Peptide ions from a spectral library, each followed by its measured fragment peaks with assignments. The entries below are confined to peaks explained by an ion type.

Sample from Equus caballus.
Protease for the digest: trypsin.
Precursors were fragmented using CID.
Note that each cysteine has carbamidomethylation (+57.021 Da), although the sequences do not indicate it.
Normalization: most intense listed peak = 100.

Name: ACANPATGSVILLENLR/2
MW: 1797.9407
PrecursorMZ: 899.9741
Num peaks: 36
70.065 72 imm. P
72.080 15 imm. V
112.087 46 imm. R-17
169.097 20 internal-PA
175.120 44 y(1)
204.080 21 a(2)
212.103 70 internal-NP
232.073 100 b(2)
288.201 22 y(2)
303.109 68 b(3)
346.113 31 internal-CAN
400.124 19 b(4)-17
402.246 13 y(3)
417.152 76 b(4)
497.182 28 b(5)-17
531.287 71 y(4)
568.213 40 b(6)-17
644.366 100 y(5)
669.263 27 b(7)-17
686.294 24 b(7)
691.902 50 y(13)^2
743.302 23 b(8)
757.451 29 y(6)
830.339 32 b(9)
870.541 68 y(7)
890.965 49 parent-18^2
891.456 54 parent-17^2
911.401 30 b(10)-18
969.596 37 y(8)
1056.634 24 y(9)
1113.660 84 y(10)
1214.701 49 y(11)
1250.642 41 b(13)-18
1285.740 43 y(12)
1382.797 65 y(13)
1383.794 68 y(13) isotope
Assignment confidence: high, 99%